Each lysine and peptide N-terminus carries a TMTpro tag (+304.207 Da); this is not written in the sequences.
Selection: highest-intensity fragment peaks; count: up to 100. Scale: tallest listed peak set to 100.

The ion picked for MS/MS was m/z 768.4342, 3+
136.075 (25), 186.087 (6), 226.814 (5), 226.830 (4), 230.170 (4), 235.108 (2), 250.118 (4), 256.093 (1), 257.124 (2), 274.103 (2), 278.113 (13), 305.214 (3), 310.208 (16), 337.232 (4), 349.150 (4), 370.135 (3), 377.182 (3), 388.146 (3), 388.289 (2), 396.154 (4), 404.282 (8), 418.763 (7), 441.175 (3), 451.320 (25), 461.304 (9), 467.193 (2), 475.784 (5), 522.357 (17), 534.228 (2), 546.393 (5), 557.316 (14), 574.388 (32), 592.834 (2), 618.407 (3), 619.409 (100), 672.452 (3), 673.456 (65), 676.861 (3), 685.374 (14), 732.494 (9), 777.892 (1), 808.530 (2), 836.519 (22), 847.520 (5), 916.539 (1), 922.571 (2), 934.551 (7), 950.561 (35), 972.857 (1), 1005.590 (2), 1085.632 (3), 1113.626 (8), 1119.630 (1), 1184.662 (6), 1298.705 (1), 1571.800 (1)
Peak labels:
451.320  y1
522.357  y2
619.409  y3
310.208  y3 2+
732.494  y4
847.520  y5
934.551  y6
1005.590  y7
1119.630  y8
404.282  b1
461.304  b2
574.388  b3
673.456  b4
836.519  b5
950.561  b6
1113.626  b7
1184.662  b8
1298.705  b9
1571.800  b12
916.539  y6-H2O
546.393  a3
808.530  a5
922.571  a6
1085.632  a7
186.087  internal AN
235.108  internal YA
250.118  internal YN-CO
256.093  internal ASD-H2O
257.124  internal ANA
274.103  internal ASD
278.113  internal YN
349.150  internal NYA
377.182  internal VYN
388.146  internal NASD
441.175  internal YNY
136.075  Y immonium
305.214  cleaved tag
Best hit: VGIVYNYANASDLPAK (prob. 99%)
Formula: C93[13C]14H169N21[15N]4O30
Calculated monoisotopic mass: 2302.2818 Da
Mass error: -0.5 ppm
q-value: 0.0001
Observed mass: 2302.281 Da
Order taken from the database: none

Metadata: Protein digestion was performed with trypsin. Spectra from Orbitrap Fusion Lumos.